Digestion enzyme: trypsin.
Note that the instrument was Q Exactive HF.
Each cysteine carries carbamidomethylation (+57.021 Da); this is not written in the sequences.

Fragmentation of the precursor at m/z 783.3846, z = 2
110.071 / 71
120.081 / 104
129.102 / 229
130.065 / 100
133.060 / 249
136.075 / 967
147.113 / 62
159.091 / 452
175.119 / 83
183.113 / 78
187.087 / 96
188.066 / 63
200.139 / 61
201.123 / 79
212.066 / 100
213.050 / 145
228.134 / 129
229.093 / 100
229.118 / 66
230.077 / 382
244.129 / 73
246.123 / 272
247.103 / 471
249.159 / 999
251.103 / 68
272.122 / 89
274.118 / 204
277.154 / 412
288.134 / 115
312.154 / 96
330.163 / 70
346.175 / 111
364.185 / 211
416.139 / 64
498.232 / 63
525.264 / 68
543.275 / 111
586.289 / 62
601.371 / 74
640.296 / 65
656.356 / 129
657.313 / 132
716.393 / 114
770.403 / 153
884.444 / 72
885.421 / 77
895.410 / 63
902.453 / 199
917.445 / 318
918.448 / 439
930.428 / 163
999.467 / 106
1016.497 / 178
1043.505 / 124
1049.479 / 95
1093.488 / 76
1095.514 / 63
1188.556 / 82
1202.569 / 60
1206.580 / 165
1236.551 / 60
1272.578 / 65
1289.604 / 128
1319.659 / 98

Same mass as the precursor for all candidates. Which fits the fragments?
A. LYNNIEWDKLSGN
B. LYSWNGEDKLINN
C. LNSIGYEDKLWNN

Answer: B (LYSWNGEDKLINN). Number of matched b and y ions: 3 for A, 13 for B and 5 for C.

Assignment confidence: 99%
Peak assignments:
ion	m/z
y1	133.06
imm. Y	136.08
imm. W	159.09
int(IN-CO)	200.14
int(IN)	228.13
y2-H2O	229.09
y2-NH3	230.08
int(DK)	244.13
int(SW-CO)	246.12
y2	247.10
a2	249.16
int(YS)	251.10
int(SW)	274.12
b2	277.15
b3-H2O	346.18
b3	364.19
int(NGED)	416.14
y5	601.37
y6	716.39
y8-H2O	884.44
y8-NH3	885.42
y8	902.45
y9-NH3	999.47
y9	1016.50
b9	1093.49
b10-H2O	1188.56
y10	1202.57
b10	1206.58
y11-NH3	1272.58
y11	1289.60
b11	1319.66